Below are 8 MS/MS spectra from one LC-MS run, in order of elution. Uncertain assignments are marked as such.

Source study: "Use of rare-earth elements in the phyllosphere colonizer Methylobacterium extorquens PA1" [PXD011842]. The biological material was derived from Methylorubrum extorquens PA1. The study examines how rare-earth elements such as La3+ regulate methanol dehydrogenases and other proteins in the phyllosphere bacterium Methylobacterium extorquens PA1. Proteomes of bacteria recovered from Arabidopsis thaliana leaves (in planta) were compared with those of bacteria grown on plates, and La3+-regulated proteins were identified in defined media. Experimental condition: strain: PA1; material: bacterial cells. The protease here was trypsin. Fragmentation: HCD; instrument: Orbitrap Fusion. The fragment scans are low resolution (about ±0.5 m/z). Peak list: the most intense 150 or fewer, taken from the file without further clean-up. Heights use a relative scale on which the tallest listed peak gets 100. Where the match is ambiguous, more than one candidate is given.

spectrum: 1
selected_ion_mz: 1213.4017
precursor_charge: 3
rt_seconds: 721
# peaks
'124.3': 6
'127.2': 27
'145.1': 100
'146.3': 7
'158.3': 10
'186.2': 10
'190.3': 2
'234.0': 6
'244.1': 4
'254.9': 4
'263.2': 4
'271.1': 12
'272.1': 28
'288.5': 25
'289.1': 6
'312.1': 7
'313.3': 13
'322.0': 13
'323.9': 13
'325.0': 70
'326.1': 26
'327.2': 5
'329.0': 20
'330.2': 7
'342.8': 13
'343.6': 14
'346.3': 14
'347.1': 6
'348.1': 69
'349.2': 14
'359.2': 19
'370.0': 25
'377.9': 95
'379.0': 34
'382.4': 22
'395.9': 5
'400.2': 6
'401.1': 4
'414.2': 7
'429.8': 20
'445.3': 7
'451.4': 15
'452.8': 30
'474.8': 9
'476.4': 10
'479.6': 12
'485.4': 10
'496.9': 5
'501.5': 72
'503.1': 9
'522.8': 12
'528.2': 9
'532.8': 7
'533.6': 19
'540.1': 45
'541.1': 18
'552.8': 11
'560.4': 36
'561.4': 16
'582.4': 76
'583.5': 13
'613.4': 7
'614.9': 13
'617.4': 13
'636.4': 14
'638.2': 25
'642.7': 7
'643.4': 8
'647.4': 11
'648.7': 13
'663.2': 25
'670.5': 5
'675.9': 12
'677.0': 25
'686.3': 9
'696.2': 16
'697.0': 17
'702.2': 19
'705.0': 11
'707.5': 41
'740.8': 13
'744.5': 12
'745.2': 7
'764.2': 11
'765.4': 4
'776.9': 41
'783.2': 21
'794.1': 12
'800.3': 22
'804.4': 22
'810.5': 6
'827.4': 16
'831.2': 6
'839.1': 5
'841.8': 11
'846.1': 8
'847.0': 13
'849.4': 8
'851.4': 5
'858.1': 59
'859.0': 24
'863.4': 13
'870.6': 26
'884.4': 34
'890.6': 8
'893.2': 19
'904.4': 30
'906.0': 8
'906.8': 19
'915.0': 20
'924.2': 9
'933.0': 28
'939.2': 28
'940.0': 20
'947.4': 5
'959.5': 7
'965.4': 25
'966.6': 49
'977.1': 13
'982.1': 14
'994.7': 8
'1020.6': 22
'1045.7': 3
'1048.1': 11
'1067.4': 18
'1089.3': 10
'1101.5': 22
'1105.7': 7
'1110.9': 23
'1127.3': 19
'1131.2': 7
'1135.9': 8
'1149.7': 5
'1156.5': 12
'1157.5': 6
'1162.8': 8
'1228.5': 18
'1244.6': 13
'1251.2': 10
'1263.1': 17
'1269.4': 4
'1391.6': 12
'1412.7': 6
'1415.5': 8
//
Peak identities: none
Best hit: unidentified

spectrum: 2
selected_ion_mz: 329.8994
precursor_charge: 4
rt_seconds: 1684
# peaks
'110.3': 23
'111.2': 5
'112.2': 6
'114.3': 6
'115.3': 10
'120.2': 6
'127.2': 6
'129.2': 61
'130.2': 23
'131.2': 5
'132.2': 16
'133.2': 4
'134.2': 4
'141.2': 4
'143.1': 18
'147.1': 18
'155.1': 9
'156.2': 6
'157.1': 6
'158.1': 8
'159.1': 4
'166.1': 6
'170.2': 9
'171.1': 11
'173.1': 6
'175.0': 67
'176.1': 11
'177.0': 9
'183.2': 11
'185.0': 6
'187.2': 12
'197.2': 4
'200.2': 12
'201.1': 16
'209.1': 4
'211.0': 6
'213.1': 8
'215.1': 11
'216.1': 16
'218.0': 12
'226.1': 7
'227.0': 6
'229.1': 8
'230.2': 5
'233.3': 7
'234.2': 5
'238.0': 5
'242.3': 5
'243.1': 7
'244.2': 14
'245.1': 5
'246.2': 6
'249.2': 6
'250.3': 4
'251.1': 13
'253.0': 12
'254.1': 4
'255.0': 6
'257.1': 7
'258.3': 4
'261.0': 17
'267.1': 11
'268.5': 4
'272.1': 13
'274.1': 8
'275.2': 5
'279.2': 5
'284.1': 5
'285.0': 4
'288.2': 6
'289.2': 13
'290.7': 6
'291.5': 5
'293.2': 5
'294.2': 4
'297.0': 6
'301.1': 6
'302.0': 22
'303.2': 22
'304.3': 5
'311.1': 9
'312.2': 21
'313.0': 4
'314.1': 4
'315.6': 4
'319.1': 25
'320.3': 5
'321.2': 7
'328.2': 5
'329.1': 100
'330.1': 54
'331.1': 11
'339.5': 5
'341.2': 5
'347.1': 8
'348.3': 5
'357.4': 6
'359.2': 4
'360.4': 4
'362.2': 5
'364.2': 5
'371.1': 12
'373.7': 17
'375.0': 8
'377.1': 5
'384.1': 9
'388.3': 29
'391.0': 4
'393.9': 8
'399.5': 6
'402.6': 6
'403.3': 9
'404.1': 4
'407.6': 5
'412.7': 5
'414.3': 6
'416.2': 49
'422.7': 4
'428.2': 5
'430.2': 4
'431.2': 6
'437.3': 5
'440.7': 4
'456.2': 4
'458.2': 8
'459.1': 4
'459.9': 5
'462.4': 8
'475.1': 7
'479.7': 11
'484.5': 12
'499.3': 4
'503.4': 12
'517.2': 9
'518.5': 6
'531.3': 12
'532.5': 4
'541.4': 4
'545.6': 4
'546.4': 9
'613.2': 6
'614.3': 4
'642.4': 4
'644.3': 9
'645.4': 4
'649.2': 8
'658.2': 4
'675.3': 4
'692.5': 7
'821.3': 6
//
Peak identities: none
Best hit: no confident match

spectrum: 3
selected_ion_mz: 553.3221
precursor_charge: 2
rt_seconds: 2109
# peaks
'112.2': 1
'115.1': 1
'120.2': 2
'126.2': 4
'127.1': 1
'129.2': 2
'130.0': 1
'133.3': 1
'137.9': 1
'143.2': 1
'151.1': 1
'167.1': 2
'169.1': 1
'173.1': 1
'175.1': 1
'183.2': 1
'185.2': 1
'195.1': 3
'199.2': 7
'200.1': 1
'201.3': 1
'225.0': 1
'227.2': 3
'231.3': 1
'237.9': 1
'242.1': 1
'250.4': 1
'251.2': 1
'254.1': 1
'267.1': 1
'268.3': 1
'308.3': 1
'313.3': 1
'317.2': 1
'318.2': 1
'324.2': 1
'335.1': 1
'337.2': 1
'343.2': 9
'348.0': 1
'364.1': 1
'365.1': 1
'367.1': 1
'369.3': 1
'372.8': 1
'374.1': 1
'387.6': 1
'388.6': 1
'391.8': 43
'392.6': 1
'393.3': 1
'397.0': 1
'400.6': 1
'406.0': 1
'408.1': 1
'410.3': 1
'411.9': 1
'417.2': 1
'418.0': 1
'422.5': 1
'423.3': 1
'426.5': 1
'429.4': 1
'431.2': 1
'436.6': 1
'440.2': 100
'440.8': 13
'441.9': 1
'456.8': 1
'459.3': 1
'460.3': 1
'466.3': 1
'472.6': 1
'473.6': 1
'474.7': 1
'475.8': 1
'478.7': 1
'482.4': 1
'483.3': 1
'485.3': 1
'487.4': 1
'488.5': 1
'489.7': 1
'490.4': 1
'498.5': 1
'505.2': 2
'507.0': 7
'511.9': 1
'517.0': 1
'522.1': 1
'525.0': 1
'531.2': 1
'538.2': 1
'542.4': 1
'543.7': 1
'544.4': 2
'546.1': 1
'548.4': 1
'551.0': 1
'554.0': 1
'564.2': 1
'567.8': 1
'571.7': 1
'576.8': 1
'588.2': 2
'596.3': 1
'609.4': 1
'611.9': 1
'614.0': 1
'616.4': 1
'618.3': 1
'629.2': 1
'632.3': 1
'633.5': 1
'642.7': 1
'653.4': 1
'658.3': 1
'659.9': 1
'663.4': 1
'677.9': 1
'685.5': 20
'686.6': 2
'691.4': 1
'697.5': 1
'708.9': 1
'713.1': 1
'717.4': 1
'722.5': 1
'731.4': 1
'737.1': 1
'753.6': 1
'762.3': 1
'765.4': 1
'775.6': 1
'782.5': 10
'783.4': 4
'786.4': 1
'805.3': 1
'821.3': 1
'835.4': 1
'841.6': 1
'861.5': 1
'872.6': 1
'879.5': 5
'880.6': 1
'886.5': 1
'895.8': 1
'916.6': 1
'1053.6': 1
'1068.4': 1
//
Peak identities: 199.2 = a2; 227.2 = b2; 343.2 = y7++; 391.8 = y8++; 440.2 = y9++; 685.5 = y7; 686.6 = y7 isotope; 782.5 = y8; 783.4 = y8 isotope; 879.5 = y9; 880.6 = y9 isotope
Best hit: LLPPPTRPAGS
Assignment confidence: fairly confident, 90%

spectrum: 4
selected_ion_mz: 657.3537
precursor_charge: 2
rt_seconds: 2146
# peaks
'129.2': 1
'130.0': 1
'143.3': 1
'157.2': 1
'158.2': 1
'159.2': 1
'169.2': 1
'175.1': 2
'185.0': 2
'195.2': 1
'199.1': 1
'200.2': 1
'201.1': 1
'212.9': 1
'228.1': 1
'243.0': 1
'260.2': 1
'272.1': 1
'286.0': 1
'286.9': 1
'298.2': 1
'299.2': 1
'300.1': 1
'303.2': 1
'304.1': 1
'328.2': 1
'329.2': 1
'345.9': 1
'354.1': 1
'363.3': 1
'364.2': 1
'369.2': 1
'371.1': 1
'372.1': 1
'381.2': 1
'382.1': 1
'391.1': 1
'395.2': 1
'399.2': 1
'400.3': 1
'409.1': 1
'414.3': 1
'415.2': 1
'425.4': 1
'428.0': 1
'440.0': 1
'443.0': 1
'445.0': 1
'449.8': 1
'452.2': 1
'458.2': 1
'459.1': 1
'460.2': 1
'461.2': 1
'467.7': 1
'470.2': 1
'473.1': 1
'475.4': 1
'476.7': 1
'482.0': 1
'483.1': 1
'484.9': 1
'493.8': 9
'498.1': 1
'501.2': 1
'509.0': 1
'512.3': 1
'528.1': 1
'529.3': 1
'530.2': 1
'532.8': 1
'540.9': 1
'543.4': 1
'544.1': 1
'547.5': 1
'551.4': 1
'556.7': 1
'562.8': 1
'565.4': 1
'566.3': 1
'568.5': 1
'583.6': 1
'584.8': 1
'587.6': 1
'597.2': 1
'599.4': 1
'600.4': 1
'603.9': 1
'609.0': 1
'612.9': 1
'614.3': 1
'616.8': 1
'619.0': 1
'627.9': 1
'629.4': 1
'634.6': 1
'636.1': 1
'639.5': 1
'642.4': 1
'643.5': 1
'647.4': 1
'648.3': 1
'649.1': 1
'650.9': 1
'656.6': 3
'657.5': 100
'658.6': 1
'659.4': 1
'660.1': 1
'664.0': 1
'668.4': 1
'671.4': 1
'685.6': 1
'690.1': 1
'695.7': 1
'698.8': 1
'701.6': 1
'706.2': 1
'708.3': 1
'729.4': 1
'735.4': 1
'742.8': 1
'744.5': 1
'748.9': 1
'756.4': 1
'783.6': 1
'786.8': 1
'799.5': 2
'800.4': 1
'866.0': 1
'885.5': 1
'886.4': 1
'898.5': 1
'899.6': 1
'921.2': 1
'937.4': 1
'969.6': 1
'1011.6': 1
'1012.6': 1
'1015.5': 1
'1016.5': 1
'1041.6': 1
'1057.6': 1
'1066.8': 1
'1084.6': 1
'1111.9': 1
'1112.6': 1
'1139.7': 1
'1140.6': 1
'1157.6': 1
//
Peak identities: 157.2 = y1-H2O; 175.1 = y1; 195.2 = b2-H2O; 228.1 = y2-H2O; 303.2 = y3; 328.2 = b3; 381.2 = b4-H2O; 399.2 = b4; 414.3 = y4-H2O; 493.8 = y9++; 512.3 = y5-NH3; 529.3 = y5; 530.2 = y5 isotope; 551.4 = y10++; 629.4 = b6; 648.3 = p-H2O++; 799.5 = y7-NH3; 800.4 = y7-NH3 isotope; 898.5 = y8-NH3; 899.6 = y8-NH3 isotope; 1011.6 = b9; 1012.6 = b9 isotope; 1084.6 = y10-NH3; 1139.7 = b11; 1140.6 = b11 isotope
Best hit: VLDAVMRPEGAR
Assignment confidence: confident, 98%

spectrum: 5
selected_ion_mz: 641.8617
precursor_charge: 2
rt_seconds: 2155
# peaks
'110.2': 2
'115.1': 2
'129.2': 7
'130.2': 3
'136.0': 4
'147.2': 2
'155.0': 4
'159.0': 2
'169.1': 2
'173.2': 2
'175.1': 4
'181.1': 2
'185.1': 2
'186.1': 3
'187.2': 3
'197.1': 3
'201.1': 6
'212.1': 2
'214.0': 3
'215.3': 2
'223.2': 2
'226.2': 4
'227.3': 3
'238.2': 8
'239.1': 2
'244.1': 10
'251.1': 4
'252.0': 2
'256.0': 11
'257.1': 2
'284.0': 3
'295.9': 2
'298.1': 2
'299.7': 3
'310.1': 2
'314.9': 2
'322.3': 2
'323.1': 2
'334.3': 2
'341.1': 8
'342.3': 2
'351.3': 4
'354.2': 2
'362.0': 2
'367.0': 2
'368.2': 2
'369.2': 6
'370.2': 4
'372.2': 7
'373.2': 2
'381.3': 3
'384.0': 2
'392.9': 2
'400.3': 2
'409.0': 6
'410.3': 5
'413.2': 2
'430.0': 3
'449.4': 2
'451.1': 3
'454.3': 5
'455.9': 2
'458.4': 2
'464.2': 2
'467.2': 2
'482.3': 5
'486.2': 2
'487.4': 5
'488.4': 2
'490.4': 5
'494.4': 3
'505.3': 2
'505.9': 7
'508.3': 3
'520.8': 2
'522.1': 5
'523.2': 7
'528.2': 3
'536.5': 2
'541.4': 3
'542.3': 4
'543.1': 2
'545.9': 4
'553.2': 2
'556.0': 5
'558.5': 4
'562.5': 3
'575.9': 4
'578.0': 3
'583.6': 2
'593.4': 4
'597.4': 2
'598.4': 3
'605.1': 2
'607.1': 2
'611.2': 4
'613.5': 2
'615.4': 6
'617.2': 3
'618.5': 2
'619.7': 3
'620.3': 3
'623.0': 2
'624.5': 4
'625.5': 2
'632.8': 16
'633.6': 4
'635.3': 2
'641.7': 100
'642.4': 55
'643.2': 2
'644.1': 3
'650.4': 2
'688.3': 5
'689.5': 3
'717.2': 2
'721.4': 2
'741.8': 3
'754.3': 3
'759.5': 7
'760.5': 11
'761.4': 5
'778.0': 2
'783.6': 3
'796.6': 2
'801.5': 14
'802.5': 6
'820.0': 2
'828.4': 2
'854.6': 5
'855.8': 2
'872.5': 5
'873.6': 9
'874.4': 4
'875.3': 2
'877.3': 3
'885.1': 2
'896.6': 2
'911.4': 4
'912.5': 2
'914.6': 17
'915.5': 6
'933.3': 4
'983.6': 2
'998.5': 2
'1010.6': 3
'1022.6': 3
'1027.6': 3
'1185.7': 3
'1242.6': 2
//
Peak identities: none
Best hit: none found

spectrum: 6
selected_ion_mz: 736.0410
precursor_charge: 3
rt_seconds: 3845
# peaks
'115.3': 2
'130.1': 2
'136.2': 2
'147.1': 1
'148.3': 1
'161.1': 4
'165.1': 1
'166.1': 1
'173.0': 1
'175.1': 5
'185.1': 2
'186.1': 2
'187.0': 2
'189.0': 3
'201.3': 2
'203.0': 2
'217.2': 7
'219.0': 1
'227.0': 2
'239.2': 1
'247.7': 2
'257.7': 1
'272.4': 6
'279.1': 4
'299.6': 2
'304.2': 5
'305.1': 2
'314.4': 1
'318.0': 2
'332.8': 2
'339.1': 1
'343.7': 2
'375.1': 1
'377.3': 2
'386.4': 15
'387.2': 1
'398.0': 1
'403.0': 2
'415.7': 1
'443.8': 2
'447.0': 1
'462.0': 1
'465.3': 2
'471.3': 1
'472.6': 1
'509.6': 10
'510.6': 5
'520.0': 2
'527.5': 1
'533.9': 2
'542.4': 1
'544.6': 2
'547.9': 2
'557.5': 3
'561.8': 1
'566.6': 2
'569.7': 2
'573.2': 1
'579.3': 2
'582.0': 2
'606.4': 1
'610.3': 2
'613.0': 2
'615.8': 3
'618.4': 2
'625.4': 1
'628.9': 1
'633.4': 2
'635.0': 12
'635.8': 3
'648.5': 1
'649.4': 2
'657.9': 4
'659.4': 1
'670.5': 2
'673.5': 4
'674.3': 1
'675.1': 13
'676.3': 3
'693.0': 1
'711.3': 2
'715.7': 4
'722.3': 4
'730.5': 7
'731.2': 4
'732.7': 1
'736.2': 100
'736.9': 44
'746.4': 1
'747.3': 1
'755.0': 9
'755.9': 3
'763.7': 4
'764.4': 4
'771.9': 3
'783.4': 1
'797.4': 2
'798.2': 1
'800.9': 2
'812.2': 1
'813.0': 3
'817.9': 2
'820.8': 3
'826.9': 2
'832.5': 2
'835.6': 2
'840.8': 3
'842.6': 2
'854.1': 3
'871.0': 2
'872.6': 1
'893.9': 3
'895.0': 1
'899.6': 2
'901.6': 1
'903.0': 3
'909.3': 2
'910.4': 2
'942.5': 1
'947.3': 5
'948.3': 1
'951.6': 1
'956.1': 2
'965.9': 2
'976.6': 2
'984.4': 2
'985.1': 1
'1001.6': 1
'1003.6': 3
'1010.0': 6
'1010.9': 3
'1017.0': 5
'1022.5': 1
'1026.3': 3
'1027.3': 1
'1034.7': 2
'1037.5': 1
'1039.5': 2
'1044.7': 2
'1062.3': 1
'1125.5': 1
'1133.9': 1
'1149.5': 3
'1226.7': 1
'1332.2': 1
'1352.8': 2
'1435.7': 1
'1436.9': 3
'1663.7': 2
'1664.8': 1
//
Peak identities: 136.2 = Imm-Y; 161.1 = a2; 175.1 = y1; 189.0 = b2; 272.4 = y4++; 304.2 = b3; 375.1 = a4; 386.4 = y6++; 509.6 = y13+++; 579.3 = y10++; 582.0 = b10++; 625.4 = b11++; 635.0 = y16+++; 763.7 = y13++; 832.5 = b15++; 1010.0 = y17++; 1044.7 = y9; 1435.7 = b13; 1663.7 = b15; 1664.8 = b15 isotope
Best hit: TSDVYDPDRISADLDIVRR
Assignment confidence: fairly confident, 95%

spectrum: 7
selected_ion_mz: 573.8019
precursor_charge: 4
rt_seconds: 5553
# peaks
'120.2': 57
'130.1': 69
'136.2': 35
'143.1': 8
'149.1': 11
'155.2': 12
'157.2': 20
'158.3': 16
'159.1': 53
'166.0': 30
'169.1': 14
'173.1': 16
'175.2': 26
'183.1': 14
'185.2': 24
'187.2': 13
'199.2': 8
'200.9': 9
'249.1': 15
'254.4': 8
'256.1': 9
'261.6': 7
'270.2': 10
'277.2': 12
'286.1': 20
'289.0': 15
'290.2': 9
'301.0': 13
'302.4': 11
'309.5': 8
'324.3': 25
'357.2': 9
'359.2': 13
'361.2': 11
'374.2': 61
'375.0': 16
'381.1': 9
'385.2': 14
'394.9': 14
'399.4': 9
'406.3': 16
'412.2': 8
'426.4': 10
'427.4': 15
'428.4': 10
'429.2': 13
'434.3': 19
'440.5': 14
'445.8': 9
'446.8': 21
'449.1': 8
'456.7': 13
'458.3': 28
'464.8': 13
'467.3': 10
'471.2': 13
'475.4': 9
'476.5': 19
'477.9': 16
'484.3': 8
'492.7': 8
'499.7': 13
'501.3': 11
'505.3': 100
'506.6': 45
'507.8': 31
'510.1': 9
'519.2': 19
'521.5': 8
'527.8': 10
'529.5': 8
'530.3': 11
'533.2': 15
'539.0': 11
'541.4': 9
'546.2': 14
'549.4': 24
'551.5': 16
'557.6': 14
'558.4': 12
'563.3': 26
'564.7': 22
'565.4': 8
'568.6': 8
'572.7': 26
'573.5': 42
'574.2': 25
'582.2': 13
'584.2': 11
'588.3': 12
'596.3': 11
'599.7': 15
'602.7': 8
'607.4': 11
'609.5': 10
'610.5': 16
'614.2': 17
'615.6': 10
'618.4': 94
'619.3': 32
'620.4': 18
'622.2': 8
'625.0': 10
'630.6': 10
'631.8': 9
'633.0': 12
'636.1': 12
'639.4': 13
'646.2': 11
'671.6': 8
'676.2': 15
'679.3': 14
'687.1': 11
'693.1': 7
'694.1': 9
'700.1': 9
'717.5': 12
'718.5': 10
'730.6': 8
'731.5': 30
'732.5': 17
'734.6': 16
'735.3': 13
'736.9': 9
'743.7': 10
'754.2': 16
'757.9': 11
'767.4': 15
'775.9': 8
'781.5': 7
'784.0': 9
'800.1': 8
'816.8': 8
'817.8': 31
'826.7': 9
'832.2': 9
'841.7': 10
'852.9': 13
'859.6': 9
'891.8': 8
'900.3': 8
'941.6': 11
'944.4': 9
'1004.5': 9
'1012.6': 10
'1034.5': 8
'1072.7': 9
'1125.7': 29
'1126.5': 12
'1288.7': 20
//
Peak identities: 136.2 = Imm-Y; 159.1 = Imm-W; 175.2 = y1; 185.2 = b2; 374.2 = y3; 375.0 = y3 isotope; 505.3 = y4; 506.6 = b9++; 541.4 = b5; 563.3 = b10++; 618.4 = y5; 619.3 = y5 isotope; 731.5 = y6; 732.5 = y6 isotope; 781.5 = b13++; 941.6 = b8; 1012.6 = b9; 1125.7 = b10; 1126.5 = b10 isotope; 1288.7 = b11
Best hit: IAEQVERDALYWSILMAQR
Assignment confidence: fairly confident, 95%

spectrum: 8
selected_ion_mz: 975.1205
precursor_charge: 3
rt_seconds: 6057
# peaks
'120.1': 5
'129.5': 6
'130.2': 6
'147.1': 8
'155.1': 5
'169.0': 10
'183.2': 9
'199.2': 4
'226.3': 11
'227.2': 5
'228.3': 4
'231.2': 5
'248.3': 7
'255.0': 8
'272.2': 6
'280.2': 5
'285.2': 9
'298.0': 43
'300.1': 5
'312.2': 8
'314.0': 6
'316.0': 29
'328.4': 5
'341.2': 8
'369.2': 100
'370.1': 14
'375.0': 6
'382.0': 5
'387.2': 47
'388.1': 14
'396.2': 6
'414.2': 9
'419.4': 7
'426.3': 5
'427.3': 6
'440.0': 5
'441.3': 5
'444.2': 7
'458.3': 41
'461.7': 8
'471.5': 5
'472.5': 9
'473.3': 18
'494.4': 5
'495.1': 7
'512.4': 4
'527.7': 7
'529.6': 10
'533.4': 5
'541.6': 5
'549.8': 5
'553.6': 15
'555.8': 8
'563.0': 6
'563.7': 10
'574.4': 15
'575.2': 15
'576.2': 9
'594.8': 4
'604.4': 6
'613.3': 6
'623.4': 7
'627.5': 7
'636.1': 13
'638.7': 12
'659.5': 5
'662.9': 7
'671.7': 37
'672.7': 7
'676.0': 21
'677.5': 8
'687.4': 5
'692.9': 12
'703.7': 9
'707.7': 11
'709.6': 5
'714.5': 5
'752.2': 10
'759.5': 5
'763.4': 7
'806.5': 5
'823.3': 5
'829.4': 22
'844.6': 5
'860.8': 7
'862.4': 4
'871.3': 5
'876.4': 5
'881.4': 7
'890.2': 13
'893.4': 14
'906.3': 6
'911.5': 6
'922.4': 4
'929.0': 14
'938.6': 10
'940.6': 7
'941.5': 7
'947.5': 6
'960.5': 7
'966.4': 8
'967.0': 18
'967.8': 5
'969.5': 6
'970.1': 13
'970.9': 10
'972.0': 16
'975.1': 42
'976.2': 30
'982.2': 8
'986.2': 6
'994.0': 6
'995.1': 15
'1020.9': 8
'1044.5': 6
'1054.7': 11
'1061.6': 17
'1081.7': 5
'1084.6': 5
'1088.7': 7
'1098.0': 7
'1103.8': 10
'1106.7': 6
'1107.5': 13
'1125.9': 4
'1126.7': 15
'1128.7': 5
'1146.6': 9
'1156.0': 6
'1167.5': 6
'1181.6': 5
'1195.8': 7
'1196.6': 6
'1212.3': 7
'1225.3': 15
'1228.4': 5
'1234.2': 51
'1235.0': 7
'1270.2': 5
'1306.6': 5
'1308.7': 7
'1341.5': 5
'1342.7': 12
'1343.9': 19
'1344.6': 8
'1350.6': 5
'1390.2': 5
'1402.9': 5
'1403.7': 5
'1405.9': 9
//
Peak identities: none
Best hit: no confident match